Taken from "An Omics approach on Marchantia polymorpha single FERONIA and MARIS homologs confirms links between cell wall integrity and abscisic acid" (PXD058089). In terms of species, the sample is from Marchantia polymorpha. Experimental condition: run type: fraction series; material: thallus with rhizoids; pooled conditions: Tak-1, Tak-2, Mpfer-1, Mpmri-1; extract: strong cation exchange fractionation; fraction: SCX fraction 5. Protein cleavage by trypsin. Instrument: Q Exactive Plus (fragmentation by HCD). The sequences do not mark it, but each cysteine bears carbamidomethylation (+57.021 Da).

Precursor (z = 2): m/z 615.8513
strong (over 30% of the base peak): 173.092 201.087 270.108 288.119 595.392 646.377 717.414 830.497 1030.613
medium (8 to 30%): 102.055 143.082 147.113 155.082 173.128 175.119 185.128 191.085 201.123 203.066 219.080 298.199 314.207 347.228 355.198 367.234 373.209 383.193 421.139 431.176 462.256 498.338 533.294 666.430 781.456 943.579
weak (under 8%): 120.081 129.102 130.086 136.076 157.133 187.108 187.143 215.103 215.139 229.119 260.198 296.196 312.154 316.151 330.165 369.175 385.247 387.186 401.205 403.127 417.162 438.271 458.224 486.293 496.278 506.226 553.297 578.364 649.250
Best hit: AESLLALADSLK
Match confidence: 99%
Elemental formula: C54H95N13O19 | Calculated mass: 1229.6867 Da | Precursor mass error: +1.1 ppm | Observed mass: 1229.688 Da | Order not shown by the fragments: A1-E2
Peak identities: {"y7": 717.414, "y8": 830.497, "b2": 201.087, "a2": 173.092, "y10": 1030.613, "y6": 646.377, "b3-18": 270.108, "b3": 288.119, "y5": 533.294, "internal-SL": 201.123, "b4-18": 383.193, "internal-SL-28": 173.128, "y3": 347.228, "y9": 943.579, "imm. E": 102.055, "y4": 462.256, "y1": 147.113, "a4": 373.209, "internal-LA": 185.128, "internal-SLL": 314.207, "internal-DS": 203.066, "b4": 401.205, "internal-SLLA": 385.247, "internal-SLL-18": 296.196, "y1-18": 129.102, "y1-17": 130.086, "y2": 260.198, "b5-18": 496.278, "internal-LADS": 387.186, "internal-LA-28": 157.133, "internal-DSL": 316.151, "internal-ESL-18": 312.154, "internal-ESL": 330.165}